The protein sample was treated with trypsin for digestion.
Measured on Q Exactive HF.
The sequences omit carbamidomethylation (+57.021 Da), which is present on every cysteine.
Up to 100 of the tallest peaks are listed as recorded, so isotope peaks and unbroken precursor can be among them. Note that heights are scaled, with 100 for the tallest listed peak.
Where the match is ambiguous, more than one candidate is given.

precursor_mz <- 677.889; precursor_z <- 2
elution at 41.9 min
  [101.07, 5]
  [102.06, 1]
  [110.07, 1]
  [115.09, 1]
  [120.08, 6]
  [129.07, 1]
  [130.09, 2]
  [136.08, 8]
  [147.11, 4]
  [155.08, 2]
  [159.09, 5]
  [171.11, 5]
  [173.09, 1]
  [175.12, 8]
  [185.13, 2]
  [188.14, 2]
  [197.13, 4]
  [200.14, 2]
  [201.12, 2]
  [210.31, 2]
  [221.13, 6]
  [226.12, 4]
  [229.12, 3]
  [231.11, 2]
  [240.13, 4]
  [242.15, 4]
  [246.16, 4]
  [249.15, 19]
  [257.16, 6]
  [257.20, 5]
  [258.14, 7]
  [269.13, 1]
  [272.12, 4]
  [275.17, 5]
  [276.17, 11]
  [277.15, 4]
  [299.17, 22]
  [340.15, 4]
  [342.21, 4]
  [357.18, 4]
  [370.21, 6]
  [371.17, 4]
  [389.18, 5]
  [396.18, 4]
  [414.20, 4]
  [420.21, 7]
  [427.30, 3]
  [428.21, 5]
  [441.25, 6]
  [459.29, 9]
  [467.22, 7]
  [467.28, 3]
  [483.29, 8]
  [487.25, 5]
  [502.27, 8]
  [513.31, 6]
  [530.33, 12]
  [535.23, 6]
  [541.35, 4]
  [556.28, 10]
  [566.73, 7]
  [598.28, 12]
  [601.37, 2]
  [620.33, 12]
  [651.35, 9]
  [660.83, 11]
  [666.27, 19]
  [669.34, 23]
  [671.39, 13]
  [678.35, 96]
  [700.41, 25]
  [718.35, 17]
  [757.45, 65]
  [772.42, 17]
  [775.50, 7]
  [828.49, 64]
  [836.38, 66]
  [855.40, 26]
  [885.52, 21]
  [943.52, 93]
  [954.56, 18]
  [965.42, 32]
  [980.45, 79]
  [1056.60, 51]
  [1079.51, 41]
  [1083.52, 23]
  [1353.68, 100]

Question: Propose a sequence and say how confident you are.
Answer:
* LGQLDAGGLAALQK [99%]

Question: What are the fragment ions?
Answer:
101.07: imm Q
130.09: y1-NH3
147.11: y1
171.11: b2
242.15: internal GLA
257.16: y2-H2O
258.14: y2-NH3
275.17: y2
299.17: b3
342.21: y7-NH3^2+
357.18: internal QLD
414.20: internal GQLD
459.29: y4
530.33: y5
757.45: y8
828.49: y9
943.52: y10
1056.60: y11